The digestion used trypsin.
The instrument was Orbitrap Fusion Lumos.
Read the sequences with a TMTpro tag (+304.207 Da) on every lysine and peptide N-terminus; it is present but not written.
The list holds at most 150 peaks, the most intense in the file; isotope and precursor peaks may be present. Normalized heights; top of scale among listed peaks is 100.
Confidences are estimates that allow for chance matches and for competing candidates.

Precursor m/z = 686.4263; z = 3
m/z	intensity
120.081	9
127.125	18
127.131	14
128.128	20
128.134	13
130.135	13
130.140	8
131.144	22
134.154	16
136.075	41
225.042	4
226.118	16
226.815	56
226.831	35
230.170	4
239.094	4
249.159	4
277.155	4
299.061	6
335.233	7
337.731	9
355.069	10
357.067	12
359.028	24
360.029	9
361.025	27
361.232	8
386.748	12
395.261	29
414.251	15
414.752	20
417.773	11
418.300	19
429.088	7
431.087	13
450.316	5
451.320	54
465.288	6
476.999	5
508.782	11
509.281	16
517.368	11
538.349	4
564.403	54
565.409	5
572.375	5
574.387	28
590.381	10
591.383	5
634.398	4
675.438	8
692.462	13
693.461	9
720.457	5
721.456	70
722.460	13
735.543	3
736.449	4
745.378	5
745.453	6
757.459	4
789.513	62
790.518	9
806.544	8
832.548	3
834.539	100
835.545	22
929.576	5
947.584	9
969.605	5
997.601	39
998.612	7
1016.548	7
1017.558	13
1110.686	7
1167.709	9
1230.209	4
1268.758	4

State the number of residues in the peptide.
The peptide is 13 residues long.

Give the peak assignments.
834.539 (b5), 721.456 (b4), 789.513 (y4), 564.403 (y2), 451.320 (y1), 136.075 (Imm-Y), 997.601 (b6), 395.261 (y4^2), 574.387 (b3), 131.144 (reporter ion), 835.545 (b5+i), 128.128 (reporter ion), 418.300 (b1), 127.125 (reporter ion), 226.118 (internal PQ), 134.154 (reporter ion), 127.131 (reporter ion), 128.134 (reporter ion), 722.460 (b4+i), 692.462 (y3), 130.135 (reporter ion), 386.748 (y4-17^2), 517.368 (b2), 790.518 (y4+i), 693.461 (a4), 120.081 (Imm-F), 947.584 (y6), 1167.709 (b8), 806.544 (a5), 675.438 (y3-17), 130.140 (reporter ion), 998.612 (b6+i), 1110.686 (b7), 465.288 (y6-18^2), 929.576 (y6-18), 565.409 (y2+i), 969.605 (a6), 249.159 (internal LY-28), 277.155 (internal LY), 1268.758 (b9)

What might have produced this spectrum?
IVGFLYLGTPQLK (99%)

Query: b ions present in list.
b1, b2, b3, b4, b5, b6, b7, b8 and b9.

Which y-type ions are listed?
y1, y2, y3, y4 and y6.

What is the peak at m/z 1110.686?
The ion at m/z 1110.686 is b7, corresponding to the first 7 residues (IVGFLYL), charge 1+.

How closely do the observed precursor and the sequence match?
Theoretical m/z = 686.4267, thus error = -0.5 ppm.